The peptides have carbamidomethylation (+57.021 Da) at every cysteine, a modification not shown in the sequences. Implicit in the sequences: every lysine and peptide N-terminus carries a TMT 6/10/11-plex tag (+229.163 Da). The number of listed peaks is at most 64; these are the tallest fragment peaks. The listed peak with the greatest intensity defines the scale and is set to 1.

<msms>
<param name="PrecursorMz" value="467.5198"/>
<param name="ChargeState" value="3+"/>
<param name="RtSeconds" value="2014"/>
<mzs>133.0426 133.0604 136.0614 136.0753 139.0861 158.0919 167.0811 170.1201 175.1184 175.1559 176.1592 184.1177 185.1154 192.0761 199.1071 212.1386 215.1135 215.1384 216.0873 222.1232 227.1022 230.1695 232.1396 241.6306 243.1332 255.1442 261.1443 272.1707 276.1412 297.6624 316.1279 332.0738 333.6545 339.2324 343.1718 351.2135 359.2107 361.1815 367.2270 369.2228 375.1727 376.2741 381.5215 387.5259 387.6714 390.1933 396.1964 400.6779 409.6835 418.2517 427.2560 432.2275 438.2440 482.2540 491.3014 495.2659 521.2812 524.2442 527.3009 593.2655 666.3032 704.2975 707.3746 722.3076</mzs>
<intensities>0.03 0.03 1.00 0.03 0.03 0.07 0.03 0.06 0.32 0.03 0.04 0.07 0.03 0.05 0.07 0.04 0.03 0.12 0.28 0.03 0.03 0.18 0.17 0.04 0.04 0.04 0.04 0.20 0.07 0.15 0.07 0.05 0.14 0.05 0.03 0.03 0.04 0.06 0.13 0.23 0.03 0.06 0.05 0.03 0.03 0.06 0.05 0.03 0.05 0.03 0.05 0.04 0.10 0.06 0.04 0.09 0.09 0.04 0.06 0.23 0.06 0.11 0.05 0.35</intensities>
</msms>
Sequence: HDS(ph)DTS(ph)PPR, probability 95%
Calculated monoisotopic mass: 1399.5373 Da | Precursor error: +0.2 ppm | Share of listed intensity explained: 31% | Bond coverage: 5 of 8 | Source protein: BUD13 homolog (BUD13, Q9BRD0) | Protein positions: 170-178 | Species: Homo sapiens | Residues whose order the peaks leave open: S3-S6
What each peak is: y1 at 175.1184; y3 at 369.2228; y2 at 272.1707; tag ion at 230.1695; b4-H3PO4++ at 333.6545; b1 at 367.2270; y4-H3PO4 at 438.2440; b1++ at 184.1177; b3-H3PO4++ at 276.1412; b3-H2O++ at 316.1279; y1-NH3 at 158.0919; b4-H3PO4 at 666.3032; b2 at 482.2540; a1 at 339.2324; b2++ at 241.6306; y2-NH3 at 255.1442; y3++ at 185.1154; y3-H2O at 351.2135

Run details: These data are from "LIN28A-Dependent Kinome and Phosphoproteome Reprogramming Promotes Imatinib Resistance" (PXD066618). Origin (species): Homo sapiens. Recorded for this sample: material: cells; medium: IMDM with GlutaMAX and 10% fetal bovine serum; extract: pSer/pThr phosphopeptides (Ti4+-IMAC). The digest was prepared with trypsin. Tandem mass spectra were obtained on Q Exactive Plus by means of HCD fragmentation.